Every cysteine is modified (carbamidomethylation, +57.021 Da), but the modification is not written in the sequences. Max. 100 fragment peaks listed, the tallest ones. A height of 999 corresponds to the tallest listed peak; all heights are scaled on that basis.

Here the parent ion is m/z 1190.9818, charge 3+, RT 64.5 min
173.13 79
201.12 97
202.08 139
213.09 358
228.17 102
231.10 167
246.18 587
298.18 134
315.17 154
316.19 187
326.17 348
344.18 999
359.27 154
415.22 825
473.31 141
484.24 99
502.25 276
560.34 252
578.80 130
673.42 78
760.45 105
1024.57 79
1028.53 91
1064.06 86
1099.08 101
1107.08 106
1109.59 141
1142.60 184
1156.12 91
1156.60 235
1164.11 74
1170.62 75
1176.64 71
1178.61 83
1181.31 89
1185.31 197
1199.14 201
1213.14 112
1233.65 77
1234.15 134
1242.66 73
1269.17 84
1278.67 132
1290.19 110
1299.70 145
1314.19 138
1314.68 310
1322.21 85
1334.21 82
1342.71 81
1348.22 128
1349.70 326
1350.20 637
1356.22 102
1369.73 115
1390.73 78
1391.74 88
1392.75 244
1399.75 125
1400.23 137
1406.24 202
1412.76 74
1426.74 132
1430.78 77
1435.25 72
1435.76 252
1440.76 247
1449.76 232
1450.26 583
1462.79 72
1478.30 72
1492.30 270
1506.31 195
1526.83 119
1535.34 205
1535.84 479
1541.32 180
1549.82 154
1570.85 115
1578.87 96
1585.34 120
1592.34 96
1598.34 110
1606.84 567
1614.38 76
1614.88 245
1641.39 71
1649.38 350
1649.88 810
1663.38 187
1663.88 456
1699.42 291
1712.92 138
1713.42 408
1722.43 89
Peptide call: (ac)-STLASPLSIAGTRQSGASVRTQNVMAALSISNIVK, high
Chemical formula: C151H264N46O51S | Share of listed intensity explained: 65% | Cleavages seen: 15 of 34 | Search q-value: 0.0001 | Protein: T-complex protein 1 subunit alpha (CCT1, P12613) | Stretches of unproven order: S1-T2, P6-V24
Labelled peaks:
344.18,b3
415.22,b4
1350.20,b27^2 13C
246.18,y2
1450.26,b29^2 13C
1606.84,b32^2
1535.84,y30^2 13C
1663.88,b33^2 13C
1713.42,b34^2 13C
213.09,b2-H2O
326.17,b3-H2O
1349.70,b27^2
1314.68,b26^2 13C
502.25,b5
560.34,y5
1440.76,b29-H2O^2
1614.88,y32^2 13C
1449.76,b29^2
1535.34,y30^2
1406.24,b28^2
1185.31,precursor-NH3^3
1506.31,b30^2
1663.38,b33^2
316.19,a3
1541.32,b31-NH3^2
231.10,b2
315.17,internal ISN
359.27,y3
1549.82,b31^2
473.31,y4
202.08,internal SN
1314.19,b26^2
1712.92,b34^2
298.18,internal SPL
1278.67,b25^2
1526.83,y30-NH3^2
1570.85,y15-H2O
1213.14,b24^2
1598.34,b32-NH3^2
760.45,y7
228.17,y2-H2O
484.24,b5-H2O
201.12,internal LS
1578.87,y31^2
173.13,internal LS-CO
673.42,y6
1614.38,y32^2
1478.30,y29-NH3^2

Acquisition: Sample: Drosophila melanogaster. Sample conditions: material: ovary; genotype: transgenic Zucchini-TurboID; treatment: bait: Zucchini-TurboID; extract: streptavidin-enriched biotinylated peptides. Digestion: trypsin. Instrument: Orbitrap Eclipse (fragmentation by HCD).